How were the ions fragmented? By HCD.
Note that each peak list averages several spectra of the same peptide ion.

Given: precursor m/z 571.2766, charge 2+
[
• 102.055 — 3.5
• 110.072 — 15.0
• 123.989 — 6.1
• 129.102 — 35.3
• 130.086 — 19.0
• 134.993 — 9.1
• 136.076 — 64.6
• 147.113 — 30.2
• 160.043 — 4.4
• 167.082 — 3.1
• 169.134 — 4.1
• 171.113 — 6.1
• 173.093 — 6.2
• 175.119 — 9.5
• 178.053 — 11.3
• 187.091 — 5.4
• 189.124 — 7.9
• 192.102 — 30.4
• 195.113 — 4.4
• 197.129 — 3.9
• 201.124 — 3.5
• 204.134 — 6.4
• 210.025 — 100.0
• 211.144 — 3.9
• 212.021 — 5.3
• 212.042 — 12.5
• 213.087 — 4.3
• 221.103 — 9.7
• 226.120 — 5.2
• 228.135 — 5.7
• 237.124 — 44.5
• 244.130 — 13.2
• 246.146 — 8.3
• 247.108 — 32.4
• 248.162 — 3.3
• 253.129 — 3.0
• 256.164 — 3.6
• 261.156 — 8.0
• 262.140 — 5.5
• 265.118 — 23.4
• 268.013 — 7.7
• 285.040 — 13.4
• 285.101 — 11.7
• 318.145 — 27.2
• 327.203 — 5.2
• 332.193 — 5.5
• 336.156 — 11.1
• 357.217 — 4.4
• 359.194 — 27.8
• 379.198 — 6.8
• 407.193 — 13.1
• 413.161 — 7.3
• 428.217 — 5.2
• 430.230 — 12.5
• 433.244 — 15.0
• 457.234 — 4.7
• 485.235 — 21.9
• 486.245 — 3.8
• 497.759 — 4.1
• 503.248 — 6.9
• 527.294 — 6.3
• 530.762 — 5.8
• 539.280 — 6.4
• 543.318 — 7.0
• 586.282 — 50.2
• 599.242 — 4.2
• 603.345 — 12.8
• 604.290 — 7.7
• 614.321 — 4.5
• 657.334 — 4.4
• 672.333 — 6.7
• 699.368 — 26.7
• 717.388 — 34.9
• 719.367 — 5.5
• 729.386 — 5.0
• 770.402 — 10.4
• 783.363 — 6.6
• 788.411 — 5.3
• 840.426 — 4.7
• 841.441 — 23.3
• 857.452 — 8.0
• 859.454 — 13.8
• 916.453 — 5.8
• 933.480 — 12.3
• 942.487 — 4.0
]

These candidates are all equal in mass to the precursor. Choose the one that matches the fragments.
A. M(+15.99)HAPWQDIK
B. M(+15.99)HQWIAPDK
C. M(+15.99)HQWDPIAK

Answer B: M(+15.99)HQWIAPDK.

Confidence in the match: 99%
Ion assignments: 129.102 = y1-H2O, 147.113 = y1, 359.194 = y3, 130.086 = y1-NH3, 110.072 = imm. H, 244.130 = y2-H2O, 430.230 = y4, 285.101 = b2, 221.103 = b2-CH4SO, 857.452 = y7, 413.161 = b3, 543.318 = y5, 783.363 = b6, 539.280 = parent-CH4SO 2+, 719.367 = b6-CH4SO, 262.140 = y2, 729.386 = y6, 840.426 = y7-NH3, 599.242 = b4, 497.759 = y8 2+